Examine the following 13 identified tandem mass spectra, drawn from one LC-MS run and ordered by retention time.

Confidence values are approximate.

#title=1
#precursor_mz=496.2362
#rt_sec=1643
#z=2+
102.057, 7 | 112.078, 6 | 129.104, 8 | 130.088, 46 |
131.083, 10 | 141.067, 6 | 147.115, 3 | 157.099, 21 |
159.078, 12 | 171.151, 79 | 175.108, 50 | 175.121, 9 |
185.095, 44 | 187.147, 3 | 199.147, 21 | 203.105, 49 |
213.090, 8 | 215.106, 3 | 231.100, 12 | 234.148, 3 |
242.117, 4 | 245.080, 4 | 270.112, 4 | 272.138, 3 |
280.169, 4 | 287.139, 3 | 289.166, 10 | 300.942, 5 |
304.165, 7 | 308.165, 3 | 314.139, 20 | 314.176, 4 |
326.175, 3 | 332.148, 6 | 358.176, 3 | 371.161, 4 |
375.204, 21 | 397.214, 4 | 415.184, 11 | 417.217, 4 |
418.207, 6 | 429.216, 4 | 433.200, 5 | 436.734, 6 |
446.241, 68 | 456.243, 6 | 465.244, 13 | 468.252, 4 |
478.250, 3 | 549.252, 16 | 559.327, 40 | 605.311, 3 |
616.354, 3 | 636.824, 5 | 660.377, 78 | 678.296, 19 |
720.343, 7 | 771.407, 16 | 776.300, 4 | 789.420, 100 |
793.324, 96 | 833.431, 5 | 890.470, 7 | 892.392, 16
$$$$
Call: VVDEMENR
Conf.: 99%
Other contenders: none
Precursor error: +13.9 ppm
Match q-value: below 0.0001
Peak assignments:
102.057	E immonium
171.151	a2
175.121	y1
199.147	b2
272.138	y2-NH3
289.166	y2
314.176	b3
418.207	y3
549.252	y4
678.296	y5
776.300	y6-NH3
793.324	y6
892.392	y7
Probable co-eluting peptide: TTETIAAER, 2+, precursor 496.26. Ions: b2 203.105, y2 304.165, b3 332.148, y3 375.204, b4 433.200, y4 446.241, y5 559.327, y6 660.377, y7 789.420, y8 890.470

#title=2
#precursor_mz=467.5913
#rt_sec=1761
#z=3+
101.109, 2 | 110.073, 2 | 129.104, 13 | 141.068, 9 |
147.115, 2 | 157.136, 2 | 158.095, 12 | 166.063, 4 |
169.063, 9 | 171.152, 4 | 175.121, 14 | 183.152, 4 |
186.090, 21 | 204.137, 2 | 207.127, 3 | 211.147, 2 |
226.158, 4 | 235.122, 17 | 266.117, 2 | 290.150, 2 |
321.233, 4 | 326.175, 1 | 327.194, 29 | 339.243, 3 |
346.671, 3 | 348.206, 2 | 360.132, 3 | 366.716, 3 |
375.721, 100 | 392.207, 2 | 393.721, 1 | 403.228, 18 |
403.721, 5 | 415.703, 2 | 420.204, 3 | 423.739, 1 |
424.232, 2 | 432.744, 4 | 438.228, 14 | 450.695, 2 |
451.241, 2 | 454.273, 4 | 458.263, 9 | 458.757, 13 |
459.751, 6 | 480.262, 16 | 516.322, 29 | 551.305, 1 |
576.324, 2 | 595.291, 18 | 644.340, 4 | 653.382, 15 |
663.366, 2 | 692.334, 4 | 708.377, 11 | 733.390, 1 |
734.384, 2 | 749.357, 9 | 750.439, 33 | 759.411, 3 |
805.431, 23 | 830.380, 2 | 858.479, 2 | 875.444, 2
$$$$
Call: IADDKVNAEQAVK
Conf.: 90%
Other contenders: none
Precursor error: +15.2 ppm
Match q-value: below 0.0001
Peak assignments:
101.109	K immonium
129.104	y1-H2O
147.115	y1
157.136	a2
551.305	y10^2
644.340	y12^2
759.411	y7
858.479	y8

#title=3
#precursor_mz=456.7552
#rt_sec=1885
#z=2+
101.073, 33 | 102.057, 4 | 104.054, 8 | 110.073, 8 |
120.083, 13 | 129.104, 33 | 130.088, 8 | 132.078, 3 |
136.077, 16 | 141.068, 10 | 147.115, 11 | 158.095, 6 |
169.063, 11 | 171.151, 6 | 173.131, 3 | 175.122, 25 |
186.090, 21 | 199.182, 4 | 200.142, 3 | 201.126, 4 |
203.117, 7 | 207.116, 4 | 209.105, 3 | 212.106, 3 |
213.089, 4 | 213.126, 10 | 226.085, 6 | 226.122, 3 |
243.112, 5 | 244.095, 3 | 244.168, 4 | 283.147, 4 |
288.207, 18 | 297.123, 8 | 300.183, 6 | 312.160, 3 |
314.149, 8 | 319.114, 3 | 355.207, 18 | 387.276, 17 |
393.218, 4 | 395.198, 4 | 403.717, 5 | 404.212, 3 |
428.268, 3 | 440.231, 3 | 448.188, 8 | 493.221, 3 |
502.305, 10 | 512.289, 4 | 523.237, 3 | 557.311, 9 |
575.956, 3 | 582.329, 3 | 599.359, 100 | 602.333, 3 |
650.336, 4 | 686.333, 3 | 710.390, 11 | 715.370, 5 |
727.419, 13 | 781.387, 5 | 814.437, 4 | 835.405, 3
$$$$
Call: ANQPDVLR
Conf.: 99%
Other contenders: none
Precursor error: +14.6 ppm
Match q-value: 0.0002
Peak assignments:
101.073	Q immonium
158.095	a2
169.063	b2-NH3
175.122	y1
186.090	b2
213.089	int. PD
226.122	int. QP
243.112	int. NQ
288.207	y2
297.123	b3-NH3
300.183	y5^2
312.160	int. PDV
314.149	b3
355.207	y6-H2O^2
387.276	y3
502.305	y4
582.329	y5-NH3
599.359	y5
710.390	y6-NH3
727.419	y6

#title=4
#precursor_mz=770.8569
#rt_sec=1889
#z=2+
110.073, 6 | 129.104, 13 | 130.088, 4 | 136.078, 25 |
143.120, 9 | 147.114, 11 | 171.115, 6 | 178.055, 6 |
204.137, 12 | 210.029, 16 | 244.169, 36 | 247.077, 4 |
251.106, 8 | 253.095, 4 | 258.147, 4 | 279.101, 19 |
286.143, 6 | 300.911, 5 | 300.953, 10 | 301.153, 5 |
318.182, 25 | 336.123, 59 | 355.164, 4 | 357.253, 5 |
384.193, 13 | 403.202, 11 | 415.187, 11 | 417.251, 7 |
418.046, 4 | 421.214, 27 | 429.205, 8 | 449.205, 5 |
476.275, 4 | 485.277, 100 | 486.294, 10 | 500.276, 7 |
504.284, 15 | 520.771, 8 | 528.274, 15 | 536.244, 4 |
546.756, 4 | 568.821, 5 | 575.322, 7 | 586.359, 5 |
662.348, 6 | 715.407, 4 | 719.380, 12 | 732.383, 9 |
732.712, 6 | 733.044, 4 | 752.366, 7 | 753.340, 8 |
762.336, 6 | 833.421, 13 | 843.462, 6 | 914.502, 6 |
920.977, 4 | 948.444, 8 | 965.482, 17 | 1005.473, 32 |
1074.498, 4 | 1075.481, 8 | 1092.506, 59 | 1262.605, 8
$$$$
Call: YDGLSGDNGSASVNGK
Conf.: 99%
Other contenders: none
Precursor error: +12.4 ppm
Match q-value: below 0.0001
Peak assignments:
129.104	y1-H2O
130.088	y1-NH3
136.078	Y immonium
143.120	int. GL-CO
147.114	y1
171.115	int. GL
204.137	y2
251.106	a2
258.147	int. GLS
279.101	b2
286.143	int. DGL
301.153	y3-NH3
318.182	y3
336.123	b3
417.251	y4
421.214	a4
449.205	b4
504.284	y5
536.244	b5
546.756	y12^2
575.322	y6
662.348	y7
719.380	y8
833.421	y9
948.444	y10
1005.473	y11
1074.498	y12-H2O
1075.481	y12-NH3
1092.506	y12
1262.605	y14

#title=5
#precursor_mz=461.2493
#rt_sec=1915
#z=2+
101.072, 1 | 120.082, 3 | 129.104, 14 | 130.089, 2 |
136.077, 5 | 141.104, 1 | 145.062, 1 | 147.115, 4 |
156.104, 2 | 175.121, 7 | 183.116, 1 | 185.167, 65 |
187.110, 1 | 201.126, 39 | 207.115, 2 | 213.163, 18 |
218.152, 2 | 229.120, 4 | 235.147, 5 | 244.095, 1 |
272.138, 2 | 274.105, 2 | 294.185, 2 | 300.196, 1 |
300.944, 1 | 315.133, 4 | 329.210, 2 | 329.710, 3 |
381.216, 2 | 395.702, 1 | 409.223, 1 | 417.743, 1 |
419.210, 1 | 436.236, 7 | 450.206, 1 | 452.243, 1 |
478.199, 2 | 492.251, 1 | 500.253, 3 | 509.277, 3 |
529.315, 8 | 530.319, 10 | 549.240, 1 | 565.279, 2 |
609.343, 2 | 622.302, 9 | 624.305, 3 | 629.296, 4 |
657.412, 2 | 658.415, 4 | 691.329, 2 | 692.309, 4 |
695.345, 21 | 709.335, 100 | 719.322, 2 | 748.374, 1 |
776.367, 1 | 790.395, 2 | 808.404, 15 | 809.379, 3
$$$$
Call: IVSGEFNR
Conf.: 99%
Other contenders: none
Precursor error: +13.5 ppm
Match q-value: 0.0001
Peak assignments:
120.082	F immonium
145.062	int. SG
175.121	y1
185.167	a2
187.110	int. VS
213.163	b2
272.138	y2-NH3
274.105	int. SGE
300.196	b3
395.702	y7-H2O^2
419.210	y3-NH3
436.236	y3
452.243	p-H2O^2
565.279	y4
622.302	y5
691.329	y6-H2O
692.309	y6-NH3
709.335	y6
790.395	y7-H2O
808.404	y7

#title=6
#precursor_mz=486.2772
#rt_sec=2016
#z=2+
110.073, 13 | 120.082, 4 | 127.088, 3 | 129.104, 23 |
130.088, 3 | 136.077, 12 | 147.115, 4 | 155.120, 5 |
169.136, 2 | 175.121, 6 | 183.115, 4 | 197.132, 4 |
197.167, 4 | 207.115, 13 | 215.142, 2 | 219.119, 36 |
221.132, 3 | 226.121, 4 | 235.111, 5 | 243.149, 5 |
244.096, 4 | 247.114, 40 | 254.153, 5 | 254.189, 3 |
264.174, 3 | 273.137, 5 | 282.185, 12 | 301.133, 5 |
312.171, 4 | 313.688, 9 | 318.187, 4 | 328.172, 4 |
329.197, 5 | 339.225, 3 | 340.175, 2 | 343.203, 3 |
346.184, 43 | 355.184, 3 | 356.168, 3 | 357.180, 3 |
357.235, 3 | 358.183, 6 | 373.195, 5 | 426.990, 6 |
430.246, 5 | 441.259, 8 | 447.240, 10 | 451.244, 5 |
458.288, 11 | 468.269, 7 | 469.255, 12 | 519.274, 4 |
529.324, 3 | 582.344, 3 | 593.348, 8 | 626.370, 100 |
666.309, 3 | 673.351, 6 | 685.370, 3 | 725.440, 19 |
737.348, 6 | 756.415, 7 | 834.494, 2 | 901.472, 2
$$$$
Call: M[+15.9949]VVPVTPGR
Conf.: 99%
Other contenders: none
Precursor error: +13.2 ppm
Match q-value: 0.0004
Peak assignments:
169.136	int. VP-CO
175.121	y1
183.115	b2-CH4SO
197.132	int. VP
207.115	y4-NH3^2
219.119	a2
247.114	b2
282.185	b3-CH4SO
312.171	y3-NH3
313.688	y6^2
318.187	a3
328.172	b3-H2O
329.197	y3
346.184	b3
430.246	y4
626.370	y6
725.440	y7

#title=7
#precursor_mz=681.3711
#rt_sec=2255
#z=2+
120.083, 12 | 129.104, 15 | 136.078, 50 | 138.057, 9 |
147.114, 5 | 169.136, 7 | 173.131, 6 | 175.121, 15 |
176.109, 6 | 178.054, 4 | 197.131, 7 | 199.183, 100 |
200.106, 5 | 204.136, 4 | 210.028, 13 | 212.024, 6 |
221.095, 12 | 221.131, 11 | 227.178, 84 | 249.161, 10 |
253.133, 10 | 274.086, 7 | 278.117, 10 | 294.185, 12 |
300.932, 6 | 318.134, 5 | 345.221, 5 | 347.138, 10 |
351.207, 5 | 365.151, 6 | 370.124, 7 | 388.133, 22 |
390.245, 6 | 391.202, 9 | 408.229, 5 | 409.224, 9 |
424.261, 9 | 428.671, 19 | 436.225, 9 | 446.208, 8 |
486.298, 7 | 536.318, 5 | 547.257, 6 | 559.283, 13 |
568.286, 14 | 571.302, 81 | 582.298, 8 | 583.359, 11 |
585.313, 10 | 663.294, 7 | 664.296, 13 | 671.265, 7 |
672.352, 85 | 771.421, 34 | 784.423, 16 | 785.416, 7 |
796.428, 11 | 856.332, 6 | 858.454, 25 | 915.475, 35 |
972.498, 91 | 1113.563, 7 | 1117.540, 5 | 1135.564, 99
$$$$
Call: ILYGGSVTPNNAR
Conf.: 99%
Other contenders: none
Precursor error: +13.0 ppm
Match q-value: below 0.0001
Peak assignments:
136.078	Y immonium
175.121	y1
199.183	a2
221.095	int. YG
227.178	b2
278.117	int. YGG
365.151	int. YGGS
390.245	b3
391.202	int. LYGG
559.283	y11-H2O^2
568.286	y11^2
571.302	y5
672.352	y6
771.421	y7
858.454	y8
915.475	y9
972.498	y10
1135.564	y11

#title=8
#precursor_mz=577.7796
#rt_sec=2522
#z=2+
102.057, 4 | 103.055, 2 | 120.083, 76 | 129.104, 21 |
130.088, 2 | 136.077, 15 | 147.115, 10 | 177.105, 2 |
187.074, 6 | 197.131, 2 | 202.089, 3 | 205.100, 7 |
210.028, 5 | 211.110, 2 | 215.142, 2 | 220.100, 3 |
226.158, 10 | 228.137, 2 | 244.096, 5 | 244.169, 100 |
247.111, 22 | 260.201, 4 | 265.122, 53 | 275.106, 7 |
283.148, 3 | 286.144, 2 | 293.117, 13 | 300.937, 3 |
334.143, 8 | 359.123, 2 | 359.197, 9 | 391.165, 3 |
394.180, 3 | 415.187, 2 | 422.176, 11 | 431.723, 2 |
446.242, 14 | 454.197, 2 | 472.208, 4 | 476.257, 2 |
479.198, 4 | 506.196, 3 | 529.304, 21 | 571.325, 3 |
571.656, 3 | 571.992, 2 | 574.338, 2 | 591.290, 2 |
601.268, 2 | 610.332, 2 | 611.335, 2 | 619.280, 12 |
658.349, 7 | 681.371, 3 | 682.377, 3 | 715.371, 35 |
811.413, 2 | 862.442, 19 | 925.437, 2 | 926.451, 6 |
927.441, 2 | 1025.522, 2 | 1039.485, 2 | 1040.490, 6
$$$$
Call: EYFGEGIDPK
Conf.: 99%
Other contenders: none
Precursor error: +13.4 ppm
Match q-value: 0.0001
Peak assignments:
102.057	a1
120.083	F immonium
129.104	y1-H2O
130.088	y1-NH3
136.077	Y immonium
147.115	y1
177.105	int. FG-CO
187.074	int. GE
205.100	int. FG
226.158	y2-H2O
244.096	int. GEG
244.169	y2
265.122	a2
275.106	b2-H2O
286.144	int. GID
293.117	b2
334.143	int. FGE
359.197	y3
391.165	int. FGEG
415.187	int. EGID
422.176	b3-H2O
431.723	y8^2
479.198	b4-H2O
529.304	y5
658.349	y6
715.371	y7
862.442	y8

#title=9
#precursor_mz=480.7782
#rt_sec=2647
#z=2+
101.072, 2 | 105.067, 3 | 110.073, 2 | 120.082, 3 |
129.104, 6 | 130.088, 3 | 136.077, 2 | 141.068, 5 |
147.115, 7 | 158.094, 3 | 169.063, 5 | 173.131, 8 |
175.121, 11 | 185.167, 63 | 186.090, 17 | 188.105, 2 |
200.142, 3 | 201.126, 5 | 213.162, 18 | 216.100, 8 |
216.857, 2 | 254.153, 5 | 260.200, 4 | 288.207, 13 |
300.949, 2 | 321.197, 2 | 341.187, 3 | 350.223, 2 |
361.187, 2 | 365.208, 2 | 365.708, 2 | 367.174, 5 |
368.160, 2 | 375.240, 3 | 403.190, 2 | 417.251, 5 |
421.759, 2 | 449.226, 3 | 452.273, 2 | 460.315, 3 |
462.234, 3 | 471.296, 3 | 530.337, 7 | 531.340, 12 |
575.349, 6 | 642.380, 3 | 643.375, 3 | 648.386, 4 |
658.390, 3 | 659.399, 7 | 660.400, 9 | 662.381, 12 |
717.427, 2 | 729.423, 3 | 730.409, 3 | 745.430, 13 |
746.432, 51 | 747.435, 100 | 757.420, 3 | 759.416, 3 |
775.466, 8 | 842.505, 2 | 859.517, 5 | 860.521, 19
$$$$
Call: ANLSDSLLK
Conf.: 90%
Other contenders: none
Precursor error: +13.6 ppm
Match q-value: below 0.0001
Peak assignments:
129.104	y1-H2O
130.088	y1-NH3
147.115	y1
158.094	a2
169.063	b2-NH3
186.090	b2
260.200	y2
460.315	y4
575.349	y5
662.381	y6
775.466	y7

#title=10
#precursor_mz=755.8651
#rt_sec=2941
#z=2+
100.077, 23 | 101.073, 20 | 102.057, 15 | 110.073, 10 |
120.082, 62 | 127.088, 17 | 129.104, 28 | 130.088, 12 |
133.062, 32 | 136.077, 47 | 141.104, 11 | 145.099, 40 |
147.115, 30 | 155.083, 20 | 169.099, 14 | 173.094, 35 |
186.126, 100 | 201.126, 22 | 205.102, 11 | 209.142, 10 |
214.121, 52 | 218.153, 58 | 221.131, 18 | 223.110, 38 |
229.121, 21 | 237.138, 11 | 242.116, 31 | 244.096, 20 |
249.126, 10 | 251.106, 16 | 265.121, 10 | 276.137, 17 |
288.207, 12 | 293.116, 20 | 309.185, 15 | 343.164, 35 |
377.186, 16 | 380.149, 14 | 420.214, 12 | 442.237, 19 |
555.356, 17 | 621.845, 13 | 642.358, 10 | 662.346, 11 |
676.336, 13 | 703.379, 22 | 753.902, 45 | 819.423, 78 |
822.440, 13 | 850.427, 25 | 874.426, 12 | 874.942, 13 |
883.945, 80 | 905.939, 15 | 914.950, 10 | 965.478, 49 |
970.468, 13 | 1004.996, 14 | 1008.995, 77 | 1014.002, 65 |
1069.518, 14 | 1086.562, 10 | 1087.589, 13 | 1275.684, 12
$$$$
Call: KDVVLWTDEYEN
Conf.: 90%
Other contenders: none
Precursor error: +11.2 ppm
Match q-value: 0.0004
Peak assignments:
102.057	E immonium
133.062	y1
136.077	Y immonium
244.096	y2-H2O
555.356	b5
1069.518	b9-NH3
1086.562	b9

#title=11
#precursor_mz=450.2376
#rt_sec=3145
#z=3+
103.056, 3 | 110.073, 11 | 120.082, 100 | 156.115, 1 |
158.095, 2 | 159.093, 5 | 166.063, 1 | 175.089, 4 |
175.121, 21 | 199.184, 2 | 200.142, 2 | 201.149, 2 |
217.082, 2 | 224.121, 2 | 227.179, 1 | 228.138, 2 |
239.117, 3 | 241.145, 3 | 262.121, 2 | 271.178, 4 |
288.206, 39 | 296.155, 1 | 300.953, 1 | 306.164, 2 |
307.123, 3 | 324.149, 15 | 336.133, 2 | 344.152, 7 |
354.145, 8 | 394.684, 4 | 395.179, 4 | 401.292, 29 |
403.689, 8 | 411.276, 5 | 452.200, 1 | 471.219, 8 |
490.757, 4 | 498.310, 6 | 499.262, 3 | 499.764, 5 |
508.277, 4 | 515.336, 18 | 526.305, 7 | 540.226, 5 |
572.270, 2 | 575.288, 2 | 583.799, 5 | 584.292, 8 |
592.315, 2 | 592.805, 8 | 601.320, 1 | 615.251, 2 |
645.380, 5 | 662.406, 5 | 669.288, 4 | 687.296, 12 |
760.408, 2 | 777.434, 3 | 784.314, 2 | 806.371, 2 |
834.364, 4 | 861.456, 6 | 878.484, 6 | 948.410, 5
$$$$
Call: FWHTDFNIIR
Conf.: 99%
Other contenders: none
Precursor error: +13.7 ppm
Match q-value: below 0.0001
Peak assignments:
110.073	H immonium
120.082	F immonium
158.095	y1-NH3
159.093	W immonium
175.121	y1
199.184	int. II-CO
200.142	int. NI-CO
201.149	y3^2
227.179	int. II
228.138	int. NI
239.117	int. HT
262.121	int. FN
271.178	y2-NH3
288.206	y2
296.155	int. WH-CO
306.164	a2
324.149	int. WH
336.133	int. HTD-H2O
344.152	b5^2
354.145	int. HTD
401.292	y3
471.219	b3
498.310	y4-NH3
499.764	y8-NH3^2
508.277	y8^2
515.336	y4
540.226	int. WHTD
572.270	b4
592.315	y9-H2O^2
592.805	y9-NH3^2
601.320	y9^2
645.380	y5-NH3
662.406	y5
669.288	b5-H2O
687.296	b5
760.408	y6-NH3
777.434	y6
806.371	a6
834.364	b6
861.456	y7-NH3
878.484	y7
948.410	b7

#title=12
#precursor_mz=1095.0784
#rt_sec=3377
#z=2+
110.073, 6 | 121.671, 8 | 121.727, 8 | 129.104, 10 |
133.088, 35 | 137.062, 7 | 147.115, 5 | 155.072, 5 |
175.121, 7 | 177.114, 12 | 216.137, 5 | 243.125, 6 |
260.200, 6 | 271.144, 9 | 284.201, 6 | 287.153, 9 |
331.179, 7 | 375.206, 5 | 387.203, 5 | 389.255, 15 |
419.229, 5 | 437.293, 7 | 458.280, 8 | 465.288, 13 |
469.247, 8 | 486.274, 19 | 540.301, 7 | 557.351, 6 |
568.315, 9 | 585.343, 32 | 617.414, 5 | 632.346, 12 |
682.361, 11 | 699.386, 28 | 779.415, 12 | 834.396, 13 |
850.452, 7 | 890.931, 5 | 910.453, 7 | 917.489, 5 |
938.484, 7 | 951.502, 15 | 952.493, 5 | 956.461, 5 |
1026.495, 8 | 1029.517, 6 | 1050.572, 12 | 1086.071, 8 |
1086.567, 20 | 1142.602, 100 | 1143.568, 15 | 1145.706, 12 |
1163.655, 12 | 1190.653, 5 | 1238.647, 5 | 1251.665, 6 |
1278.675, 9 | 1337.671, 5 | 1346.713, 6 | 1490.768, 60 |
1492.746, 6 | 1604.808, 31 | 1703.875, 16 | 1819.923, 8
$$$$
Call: SKGNVVNPDDIVTAFGADTLR
Conf.: 99%
Other contenders: none
Precursor error: +13.6 ppm
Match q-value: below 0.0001
Peak assignments:
175.121	y1
216.137	b2
271.144	int. GNV
387.203	b4
389.255	y3
458.280	a5
469.247	b5-NH3
486.274	b5
557.351	a6
568.315	b6-NH3
585.343	b6
632.346	y6
682.361	b7-NH3
699.386	b7
779.415	y7
850.452	y8
951.502	y9
1026.495	b10
1050.572	y10
1086.071	p-H2O^2
1086.567	p-NH3^2
1163.655	y11
1238.647	b12
1278.675	y12
1490.768	y14
1604.808	y15
1703.875	y16

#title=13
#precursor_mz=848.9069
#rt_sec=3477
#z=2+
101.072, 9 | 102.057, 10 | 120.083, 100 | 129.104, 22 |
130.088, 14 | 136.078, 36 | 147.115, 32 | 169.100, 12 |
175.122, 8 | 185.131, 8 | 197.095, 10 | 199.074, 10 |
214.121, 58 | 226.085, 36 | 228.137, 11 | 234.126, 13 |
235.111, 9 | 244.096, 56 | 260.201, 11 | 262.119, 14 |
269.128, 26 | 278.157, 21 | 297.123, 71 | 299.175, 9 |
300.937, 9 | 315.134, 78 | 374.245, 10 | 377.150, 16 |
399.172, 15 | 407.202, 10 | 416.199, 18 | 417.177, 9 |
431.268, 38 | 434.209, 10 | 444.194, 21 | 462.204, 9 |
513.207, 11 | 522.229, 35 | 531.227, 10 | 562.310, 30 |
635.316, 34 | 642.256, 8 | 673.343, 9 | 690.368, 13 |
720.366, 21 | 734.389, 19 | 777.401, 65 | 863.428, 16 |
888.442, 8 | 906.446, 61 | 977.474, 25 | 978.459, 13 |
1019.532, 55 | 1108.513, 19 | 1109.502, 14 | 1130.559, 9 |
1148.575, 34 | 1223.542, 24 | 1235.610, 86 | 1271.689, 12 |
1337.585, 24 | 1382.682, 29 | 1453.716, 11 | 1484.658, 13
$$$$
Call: ENAFSELESQMGNLK
Conf.: 99%
Other contenders: none
Precursor error: +12.9 ppm
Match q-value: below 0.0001
Peak assignments:
101.072	Q immonium
102.057	a1
120.083	F immonium
129.104	y1-H2O
130.088	y1-NH3
147.115	y1
226.085	b2-H2O
228.137	int. NL
235.111	int. FS
244.096	b2
260.201	y2
297.123	b3-H2O
315.134	b3
374.245	y3
416.199	int. MGNL
431.268	y4
434.209	a4
444.194	b4-H2O
462.204	b4
531.227	b5-H2O
562.310	y5
673.343	y6-NH3
690.368	y6
777.401	y7
888.442	y8-H2O
906.446	y8
1019.532	y9
1130.559	y10-H2O
1148.575	y10
1235.610	y11
1382.682	y12
1453.716	y13
Probable co-eluting peptide: VNFNDMNEVIDEMK, 2+, precursor 849.39. Ions: b2 214.121, y2 278.157, y3 407.202, y4 522.229, y5 635.316, y6 734.389, y7 863.428, y8 977.474, y9 1108.513, y10 1223.542, y11 1337.585, y12 1484.658

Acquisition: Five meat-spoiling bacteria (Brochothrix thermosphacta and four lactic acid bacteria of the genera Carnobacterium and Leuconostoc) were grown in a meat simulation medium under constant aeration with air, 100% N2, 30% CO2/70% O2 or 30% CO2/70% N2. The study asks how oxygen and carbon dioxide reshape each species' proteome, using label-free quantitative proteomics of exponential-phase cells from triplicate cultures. Experimental condition: material: bacterial cells; medium: meat simulation medium; time: exponential growth phase. Digestion protease: trypsin. Acquisition: HCD on Q Exactive HF-X.